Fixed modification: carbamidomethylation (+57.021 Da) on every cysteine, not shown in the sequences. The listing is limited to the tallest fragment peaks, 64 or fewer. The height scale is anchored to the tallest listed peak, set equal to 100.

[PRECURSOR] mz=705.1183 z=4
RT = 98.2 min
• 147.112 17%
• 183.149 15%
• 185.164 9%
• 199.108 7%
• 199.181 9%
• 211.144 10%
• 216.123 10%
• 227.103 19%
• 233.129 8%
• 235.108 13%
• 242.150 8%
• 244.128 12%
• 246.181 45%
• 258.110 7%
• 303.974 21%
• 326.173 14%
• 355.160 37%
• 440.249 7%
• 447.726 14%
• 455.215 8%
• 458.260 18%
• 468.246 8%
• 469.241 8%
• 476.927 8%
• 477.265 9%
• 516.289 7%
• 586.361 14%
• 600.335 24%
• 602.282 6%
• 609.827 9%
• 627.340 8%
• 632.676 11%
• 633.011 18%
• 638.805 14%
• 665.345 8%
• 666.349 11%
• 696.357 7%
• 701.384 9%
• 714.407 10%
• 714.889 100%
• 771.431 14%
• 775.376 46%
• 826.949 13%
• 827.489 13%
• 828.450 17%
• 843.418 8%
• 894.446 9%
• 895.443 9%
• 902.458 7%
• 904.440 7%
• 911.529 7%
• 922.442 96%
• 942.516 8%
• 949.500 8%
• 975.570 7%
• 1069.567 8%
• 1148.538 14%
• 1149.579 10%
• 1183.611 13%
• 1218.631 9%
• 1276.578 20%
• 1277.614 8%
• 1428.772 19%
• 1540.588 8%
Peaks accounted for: 147.112 -> y1, 183.149 -> LP-28 internal, 199.108 -> PE-28 internal, 211.144 -> LP internal, 227.103 -> PE internal, 242.150 -> QL internal, 246.181 -> y2, 258.110 -> EQ internal, 326.173 -> PLD internal, 355.160 -> PEQ internal, 440.249 -> y4-18, 455.215 -> PLDE internal, 458.260 -> y4, 468.246 -> PEQL internal, 469.241 -> QKPD internal, 476.927 -> y12^3, 477.265 -> y12^3 iso1, 586.361 -> y5, 600.335 -> y15^3, 602.282 -> PLDEF internal, 609.827 -> y10^2, 632.676 -> y16^3, 633.011 -> y16^3 iso1, 638.805 -> b10^2, 714.407 -> y6, 714.889 -> y12^2, 771.431 -> y13^2, 775.376 -> b6, 826.949 -> y14-17^2, 827.489 -> y7, 894.446 -> a7, 895.443 -> a7 iso1, 904.440 -> b7-18, 922.442 -> b7, 1148.538 -> b9, 1218.631 -> y10, 1276.578 -> b10, 1277.614 -> b21-18^2, 1428.772 -> y12
Peptide matches:
1. INDRFEFPEQLPLDEFLQKPDVK (0.99)
Modified residues: none
Chemical formula: C130H197N31O39
Precursor mass error: +2.0 ppm
Intensity explained: 74%
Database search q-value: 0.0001
Source protein: Ubiquitin carboxyl-terminal hydrolase 7 (usp7, A0A8M3B8A7)
Neutral mass: 2816.444 Da

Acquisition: Organism: Danio rerio. Conditions of this sample: material: photoreceptor outer segments (retina); genotype: bbs1 knockout; time: adult, 5 months; extract: sucrose gradient enriched outer segments. Enzyme used for proteolysis: trypsin. Spectra were acquired by HCD fragmentation; the instrument was Q Exactive HF.